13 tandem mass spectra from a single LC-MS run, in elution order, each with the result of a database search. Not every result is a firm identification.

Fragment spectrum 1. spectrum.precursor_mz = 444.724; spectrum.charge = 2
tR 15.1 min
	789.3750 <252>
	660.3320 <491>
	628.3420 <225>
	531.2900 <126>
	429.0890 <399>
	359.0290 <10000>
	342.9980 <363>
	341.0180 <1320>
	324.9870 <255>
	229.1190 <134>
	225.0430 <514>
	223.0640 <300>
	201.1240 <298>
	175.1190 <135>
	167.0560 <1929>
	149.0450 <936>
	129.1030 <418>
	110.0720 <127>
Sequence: VEEELNR (90%)
Fragment ions: 175.1190 = y1 | 201.1240 = a2 | 229.1190 = b2 | 531.2900 = y4 | 660.3320 = y5 | 789.3750 = y6

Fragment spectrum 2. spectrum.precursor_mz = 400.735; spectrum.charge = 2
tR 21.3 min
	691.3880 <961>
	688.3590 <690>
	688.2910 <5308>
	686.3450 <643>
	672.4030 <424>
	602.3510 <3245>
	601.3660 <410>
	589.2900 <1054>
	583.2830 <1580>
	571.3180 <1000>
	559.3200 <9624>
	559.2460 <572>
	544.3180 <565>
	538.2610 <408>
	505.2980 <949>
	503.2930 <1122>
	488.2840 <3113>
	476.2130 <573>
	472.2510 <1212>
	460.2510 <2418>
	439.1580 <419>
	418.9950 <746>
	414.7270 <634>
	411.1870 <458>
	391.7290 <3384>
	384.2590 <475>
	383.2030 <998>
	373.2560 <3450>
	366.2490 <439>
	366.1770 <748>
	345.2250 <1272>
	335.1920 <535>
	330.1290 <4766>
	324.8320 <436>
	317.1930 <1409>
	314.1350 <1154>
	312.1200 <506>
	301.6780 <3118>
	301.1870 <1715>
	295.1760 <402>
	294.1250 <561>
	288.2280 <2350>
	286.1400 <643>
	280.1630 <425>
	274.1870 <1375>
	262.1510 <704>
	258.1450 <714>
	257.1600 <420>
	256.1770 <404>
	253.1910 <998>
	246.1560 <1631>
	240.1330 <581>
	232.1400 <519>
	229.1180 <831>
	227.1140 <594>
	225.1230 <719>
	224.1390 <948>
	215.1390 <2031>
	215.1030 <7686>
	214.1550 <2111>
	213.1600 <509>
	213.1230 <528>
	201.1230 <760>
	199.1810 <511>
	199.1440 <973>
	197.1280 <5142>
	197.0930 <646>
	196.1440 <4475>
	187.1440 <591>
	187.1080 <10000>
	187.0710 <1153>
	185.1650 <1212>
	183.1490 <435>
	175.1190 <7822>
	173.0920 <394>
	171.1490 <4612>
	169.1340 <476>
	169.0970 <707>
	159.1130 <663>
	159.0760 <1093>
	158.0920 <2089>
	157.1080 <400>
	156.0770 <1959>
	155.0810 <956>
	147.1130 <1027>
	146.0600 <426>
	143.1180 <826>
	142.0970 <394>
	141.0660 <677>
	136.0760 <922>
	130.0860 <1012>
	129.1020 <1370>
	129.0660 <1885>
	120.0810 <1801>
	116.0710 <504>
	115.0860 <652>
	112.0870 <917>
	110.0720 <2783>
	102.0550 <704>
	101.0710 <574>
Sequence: QIADVVR (95%)
Fragment ions: 101.0710 = a1 | 112.0870 = imm(R-NH3) | 157.1080 = y1-H2O | 158.0920 = y1-NH3 | 175.1190 = y1 | 214.1550 = a2 | 224.1390 = b2-H2O | 225.1230 = b2-NH3 | 256.1770 = y2-H2O | 257.1600 = y2-NH3 | 274.1870 = y2 | 280.1630 = y5²⁺ | 286.1400 = int ADV | 295.1760 = b3-H2O | 373.2560 = y3 | 391.7290 = parent-H2O²⁺ | 411.1870 = b4-NH3 | 488.2840 = y4 | 559.3200 = y5 | 672.4030 = y6

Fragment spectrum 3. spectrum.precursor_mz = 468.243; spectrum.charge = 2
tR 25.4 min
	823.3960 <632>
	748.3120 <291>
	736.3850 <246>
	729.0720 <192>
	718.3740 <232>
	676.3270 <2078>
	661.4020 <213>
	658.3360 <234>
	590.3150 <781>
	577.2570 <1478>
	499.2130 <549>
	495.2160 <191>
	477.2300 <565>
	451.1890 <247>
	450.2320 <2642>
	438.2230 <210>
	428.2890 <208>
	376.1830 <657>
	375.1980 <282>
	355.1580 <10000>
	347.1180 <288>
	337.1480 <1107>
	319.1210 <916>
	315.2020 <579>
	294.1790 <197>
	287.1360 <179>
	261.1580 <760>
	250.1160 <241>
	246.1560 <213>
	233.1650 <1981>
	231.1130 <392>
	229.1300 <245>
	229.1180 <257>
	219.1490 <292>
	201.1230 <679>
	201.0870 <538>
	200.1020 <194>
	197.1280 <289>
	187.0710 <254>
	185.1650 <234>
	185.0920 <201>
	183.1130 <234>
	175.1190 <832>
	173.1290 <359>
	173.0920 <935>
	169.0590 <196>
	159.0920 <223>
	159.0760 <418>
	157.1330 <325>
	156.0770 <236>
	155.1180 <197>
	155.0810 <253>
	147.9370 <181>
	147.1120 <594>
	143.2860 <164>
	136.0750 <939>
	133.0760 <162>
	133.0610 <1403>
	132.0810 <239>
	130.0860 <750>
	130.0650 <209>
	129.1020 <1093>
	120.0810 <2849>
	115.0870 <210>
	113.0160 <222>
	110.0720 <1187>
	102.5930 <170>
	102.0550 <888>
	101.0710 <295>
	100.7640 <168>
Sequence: no peptide assigned

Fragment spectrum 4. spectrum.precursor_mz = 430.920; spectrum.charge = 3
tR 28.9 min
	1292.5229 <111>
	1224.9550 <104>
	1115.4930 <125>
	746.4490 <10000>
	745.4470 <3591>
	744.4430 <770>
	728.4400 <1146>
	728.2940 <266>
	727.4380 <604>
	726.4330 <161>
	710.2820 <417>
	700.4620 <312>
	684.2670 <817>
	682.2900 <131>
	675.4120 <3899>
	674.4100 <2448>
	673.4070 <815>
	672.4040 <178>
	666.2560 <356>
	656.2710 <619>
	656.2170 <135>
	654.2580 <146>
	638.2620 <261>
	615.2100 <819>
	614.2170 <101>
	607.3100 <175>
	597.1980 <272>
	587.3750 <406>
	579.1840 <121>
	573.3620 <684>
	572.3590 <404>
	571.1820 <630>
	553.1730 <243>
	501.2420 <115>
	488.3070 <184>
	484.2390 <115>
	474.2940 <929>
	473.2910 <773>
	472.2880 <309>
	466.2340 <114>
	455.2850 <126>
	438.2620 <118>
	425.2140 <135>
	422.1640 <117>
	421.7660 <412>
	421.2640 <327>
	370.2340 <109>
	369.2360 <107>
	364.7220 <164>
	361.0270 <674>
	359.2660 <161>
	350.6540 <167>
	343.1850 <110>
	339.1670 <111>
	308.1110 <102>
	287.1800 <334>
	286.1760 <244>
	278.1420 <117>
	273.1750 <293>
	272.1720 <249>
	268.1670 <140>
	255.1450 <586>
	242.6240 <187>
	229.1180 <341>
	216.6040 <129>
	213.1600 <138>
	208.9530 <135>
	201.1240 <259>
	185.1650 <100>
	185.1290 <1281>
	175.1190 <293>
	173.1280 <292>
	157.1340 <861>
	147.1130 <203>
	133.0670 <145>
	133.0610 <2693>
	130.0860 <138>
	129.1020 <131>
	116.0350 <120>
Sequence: no peptide assigned

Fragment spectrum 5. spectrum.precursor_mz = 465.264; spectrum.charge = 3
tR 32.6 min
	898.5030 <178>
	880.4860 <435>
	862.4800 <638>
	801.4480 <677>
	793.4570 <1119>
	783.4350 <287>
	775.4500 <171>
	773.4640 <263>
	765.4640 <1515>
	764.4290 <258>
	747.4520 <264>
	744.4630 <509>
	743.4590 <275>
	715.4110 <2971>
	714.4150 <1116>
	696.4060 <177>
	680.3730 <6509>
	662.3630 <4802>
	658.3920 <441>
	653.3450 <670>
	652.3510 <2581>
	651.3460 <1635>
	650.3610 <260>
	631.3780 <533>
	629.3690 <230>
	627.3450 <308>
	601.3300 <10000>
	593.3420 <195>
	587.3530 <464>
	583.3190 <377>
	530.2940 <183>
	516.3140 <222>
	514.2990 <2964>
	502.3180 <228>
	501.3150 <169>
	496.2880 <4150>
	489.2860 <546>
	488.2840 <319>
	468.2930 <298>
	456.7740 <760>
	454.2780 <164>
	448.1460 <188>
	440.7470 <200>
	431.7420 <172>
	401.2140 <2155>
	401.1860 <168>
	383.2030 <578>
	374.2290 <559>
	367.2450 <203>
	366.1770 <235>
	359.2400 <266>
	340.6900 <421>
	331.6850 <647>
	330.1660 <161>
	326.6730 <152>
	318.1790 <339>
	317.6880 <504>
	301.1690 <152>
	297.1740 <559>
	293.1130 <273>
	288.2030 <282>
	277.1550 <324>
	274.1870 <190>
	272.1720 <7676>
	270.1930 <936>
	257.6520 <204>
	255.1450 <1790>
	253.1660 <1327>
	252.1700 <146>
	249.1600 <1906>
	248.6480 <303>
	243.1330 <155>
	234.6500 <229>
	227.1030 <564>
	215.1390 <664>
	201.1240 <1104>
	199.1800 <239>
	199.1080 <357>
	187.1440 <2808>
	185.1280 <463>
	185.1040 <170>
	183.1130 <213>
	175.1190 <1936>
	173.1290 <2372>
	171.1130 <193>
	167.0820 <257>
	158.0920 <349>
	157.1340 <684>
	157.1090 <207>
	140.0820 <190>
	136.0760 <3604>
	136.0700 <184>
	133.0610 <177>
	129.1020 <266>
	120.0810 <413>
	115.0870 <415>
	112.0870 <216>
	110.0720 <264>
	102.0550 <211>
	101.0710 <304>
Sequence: no peptide assigned

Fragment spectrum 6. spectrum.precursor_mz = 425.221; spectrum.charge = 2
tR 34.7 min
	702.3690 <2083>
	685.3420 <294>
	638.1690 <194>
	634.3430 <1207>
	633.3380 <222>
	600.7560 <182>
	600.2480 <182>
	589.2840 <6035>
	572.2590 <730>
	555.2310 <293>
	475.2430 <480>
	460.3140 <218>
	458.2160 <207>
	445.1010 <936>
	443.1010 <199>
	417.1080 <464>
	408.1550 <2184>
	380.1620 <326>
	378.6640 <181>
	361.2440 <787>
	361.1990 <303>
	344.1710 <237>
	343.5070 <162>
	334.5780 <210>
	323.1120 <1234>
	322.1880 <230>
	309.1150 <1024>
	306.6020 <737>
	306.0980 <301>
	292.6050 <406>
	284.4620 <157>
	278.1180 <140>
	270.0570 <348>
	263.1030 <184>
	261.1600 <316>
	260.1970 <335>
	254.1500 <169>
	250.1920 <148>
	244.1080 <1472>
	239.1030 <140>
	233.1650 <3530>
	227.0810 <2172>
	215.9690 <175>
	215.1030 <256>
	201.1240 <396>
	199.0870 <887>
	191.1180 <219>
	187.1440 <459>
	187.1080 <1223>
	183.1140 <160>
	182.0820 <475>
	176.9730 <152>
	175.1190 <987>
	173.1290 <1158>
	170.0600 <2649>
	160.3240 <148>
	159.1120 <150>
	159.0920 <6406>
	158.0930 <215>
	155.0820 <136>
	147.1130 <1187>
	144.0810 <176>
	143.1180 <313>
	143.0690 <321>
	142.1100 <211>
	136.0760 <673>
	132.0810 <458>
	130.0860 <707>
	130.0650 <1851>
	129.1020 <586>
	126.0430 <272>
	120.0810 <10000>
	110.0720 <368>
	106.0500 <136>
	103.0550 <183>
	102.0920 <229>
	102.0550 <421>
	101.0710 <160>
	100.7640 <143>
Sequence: unassigned

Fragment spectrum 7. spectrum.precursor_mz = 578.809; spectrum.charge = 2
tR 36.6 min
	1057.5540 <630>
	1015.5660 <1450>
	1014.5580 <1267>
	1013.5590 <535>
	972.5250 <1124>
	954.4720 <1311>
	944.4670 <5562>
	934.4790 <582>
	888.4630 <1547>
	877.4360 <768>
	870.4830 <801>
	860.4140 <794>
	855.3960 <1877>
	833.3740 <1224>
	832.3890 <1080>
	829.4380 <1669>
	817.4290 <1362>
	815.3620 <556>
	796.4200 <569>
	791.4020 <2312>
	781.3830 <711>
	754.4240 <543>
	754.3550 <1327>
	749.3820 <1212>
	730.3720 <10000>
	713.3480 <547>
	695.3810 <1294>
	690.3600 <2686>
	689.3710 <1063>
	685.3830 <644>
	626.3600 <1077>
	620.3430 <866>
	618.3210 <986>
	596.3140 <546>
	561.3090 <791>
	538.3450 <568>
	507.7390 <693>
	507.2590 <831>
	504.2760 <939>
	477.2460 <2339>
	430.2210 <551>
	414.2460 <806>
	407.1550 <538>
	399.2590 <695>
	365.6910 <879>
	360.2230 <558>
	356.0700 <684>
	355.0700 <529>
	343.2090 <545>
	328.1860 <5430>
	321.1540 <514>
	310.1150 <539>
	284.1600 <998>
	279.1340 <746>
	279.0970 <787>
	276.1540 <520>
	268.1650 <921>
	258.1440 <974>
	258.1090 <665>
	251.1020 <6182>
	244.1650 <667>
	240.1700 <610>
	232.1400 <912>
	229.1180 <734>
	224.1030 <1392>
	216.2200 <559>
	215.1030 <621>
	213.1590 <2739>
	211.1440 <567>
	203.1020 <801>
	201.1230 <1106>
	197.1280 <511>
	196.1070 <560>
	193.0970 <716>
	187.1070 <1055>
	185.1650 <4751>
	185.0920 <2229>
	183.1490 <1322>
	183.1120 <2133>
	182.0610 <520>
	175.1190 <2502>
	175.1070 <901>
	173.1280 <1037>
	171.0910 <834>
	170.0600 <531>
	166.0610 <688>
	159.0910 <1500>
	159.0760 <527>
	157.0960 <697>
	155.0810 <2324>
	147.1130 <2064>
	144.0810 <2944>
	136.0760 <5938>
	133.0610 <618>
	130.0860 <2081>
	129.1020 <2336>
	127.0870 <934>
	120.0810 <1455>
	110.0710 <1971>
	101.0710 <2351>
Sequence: VLDVPEESIR (70%); or another sequence or form (30%)
Fragment ions: 175.1190 = y1 | 185.1650 = a2 | 213.1590 = b2 | 328.1860 = b3 | 365.6910 = y6²⁺ | 504.2760 = y4 | 713.3480 = y6-NH3 | 730.3720 = y6 | 829.4380 = y7 | 944.4670 = y8 | 1057.5540 = y9
Probable co-eluting peptide: RPLGDGVVTGYGTIDGR, 3+, precursor 578.30. Ions: 232.1400 = y2 | 596.3140 = b6 | 618.3210 = y6 | 695.3810 = b7 | 781.3830 = y7

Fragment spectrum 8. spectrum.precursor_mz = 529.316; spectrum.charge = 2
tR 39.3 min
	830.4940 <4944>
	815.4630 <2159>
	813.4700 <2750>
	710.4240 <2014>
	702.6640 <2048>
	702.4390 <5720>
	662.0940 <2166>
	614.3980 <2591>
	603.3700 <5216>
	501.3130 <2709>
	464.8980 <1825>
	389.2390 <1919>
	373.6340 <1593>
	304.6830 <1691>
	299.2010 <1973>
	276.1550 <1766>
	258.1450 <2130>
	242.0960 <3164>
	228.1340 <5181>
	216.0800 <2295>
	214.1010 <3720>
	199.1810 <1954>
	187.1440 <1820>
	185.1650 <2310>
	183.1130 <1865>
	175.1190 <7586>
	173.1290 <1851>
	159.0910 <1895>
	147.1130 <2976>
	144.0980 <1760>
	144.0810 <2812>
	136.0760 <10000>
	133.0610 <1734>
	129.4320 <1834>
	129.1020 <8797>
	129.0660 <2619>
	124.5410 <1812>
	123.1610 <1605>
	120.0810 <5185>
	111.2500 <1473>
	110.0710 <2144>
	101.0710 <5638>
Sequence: AGVQVTLLEK (98%)
Fragment ions: 101.0710 = a2 | 129.0660 = b2 | 129.1020 = y1-H2O | 147.1130 = y1 | 228.1340 = b3 | 258.1450 = y2-H2O | 276.1550 = y2 | 389.2390 = y3 | 603.3700 = y5 | 702.4390 = y6 | 813.4700 = y7-NH3 | 830.4940 = y7

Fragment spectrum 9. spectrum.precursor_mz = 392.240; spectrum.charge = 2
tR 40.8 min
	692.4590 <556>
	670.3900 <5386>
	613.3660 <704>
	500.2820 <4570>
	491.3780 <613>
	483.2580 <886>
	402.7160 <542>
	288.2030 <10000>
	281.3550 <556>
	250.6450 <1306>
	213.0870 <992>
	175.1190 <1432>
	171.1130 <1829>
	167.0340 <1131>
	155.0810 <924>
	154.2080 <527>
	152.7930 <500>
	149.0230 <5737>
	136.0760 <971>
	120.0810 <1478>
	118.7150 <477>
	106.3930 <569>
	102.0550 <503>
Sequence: IGLPDIR (90%)
Fragment ions: 171.1130 = b2 | 175.1190 = y1 | 213.0870 = int PD | 250.6450 = y4²⁺ | 288.2030 = y2 | 483.2580 = y4-NH3 | 500.2820 = y4 | 613.3660 = y5 | 670.3900 = y6

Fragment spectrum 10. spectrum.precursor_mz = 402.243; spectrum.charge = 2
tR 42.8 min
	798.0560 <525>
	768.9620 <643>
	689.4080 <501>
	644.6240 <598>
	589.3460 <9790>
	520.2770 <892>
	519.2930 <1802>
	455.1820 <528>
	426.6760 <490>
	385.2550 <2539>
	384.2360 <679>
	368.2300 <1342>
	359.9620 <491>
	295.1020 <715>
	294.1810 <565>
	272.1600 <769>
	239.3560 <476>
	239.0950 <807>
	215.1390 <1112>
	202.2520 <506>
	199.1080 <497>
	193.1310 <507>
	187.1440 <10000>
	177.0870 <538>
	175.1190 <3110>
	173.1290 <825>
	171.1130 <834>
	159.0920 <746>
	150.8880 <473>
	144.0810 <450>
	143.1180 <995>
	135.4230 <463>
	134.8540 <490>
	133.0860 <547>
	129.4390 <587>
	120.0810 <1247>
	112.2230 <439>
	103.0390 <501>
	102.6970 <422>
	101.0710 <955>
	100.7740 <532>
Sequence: unidentified

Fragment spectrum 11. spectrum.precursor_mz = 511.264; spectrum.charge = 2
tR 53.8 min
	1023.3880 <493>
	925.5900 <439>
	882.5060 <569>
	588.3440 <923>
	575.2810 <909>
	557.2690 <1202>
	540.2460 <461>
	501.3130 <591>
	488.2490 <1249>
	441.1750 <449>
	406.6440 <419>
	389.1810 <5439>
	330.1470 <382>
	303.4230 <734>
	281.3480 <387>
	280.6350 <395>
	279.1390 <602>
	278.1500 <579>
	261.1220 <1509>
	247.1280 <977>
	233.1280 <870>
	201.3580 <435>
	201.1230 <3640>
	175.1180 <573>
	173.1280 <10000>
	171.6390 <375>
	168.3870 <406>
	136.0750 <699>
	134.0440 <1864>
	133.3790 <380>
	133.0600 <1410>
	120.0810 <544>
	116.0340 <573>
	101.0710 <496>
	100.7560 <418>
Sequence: no reliable match

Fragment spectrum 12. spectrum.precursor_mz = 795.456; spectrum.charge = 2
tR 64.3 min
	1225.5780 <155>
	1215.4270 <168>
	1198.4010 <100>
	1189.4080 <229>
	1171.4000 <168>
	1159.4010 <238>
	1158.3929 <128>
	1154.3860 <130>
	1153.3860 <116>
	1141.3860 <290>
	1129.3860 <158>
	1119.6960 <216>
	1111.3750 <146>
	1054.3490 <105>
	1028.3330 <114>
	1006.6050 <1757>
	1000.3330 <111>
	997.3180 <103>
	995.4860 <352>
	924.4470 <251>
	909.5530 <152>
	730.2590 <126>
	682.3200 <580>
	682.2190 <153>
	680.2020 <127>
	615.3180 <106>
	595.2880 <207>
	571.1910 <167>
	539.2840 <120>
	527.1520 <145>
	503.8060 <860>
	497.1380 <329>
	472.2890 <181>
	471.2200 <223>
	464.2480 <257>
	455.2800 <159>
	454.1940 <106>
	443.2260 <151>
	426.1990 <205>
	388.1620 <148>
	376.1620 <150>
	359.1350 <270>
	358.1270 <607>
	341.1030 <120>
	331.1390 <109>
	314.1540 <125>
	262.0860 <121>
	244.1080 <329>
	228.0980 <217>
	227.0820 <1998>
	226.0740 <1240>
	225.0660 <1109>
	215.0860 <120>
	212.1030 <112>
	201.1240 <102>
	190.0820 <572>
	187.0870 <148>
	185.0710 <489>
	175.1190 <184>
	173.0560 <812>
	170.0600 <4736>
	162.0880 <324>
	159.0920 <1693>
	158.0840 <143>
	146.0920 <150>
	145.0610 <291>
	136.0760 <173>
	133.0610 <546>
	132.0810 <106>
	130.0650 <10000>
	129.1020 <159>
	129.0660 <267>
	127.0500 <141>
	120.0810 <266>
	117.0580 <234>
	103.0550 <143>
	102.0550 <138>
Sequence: GANDLLPPGGLIPLSR (65%); or another sequence or form (35%)
Fragment ions: 129.0660 = b2 | 175.1190 = y1 | 443.2260 = a5 | 454.1940 = b5-NH3 | 455.2800 = y9²⁺ | 471.2200 = b5 | 472.2890 = y4 | 503.8060 = y10²⁺ | 909.5530 = y9 | 1006.6050 = y10 | 1119.6960 = y11

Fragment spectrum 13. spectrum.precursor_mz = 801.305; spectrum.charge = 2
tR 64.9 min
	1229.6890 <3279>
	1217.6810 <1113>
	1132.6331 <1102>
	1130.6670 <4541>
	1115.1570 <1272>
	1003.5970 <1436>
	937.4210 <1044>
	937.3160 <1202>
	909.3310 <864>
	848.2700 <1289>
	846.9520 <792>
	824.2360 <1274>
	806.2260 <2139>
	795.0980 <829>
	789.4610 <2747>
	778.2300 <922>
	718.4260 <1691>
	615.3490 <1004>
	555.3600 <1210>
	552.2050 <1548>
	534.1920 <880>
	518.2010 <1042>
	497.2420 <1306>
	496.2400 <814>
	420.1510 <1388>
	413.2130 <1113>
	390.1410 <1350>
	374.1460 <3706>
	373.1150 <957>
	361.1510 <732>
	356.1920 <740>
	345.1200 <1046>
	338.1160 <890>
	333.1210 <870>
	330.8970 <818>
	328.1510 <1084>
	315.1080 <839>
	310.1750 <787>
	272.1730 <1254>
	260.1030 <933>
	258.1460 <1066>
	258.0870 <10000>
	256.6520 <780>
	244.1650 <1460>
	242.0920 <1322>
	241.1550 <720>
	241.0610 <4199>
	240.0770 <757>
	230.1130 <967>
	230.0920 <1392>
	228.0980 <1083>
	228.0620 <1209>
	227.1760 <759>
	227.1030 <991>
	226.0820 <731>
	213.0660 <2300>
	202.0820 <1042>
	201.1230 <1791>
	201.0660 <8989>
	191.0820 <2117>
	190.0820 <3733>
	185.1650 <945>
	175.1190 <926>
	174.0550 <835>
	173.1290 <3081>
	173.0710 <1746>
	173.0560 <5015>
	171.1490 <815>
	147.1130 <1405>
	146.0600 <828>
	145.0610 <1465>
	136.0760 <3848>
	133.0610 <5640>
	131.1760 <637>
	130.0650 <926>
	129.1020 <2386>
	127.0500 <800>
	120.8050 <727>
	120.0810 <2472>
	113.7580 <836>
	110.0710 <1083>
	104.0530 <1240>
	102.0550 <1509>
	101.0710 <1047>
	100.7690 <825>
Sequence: no peptide assigned

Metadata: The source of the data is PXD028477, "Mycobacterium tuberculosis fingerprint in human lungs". Species listed for the study: Homo sapiens and Mycobacterium tuberculosis H37Rv. Sample conditions: material: exhaled breath condensate; extract: total protein, trypsin digest. The proteins were cleaved with trypsin. Instrument = Q Exactive HF-X.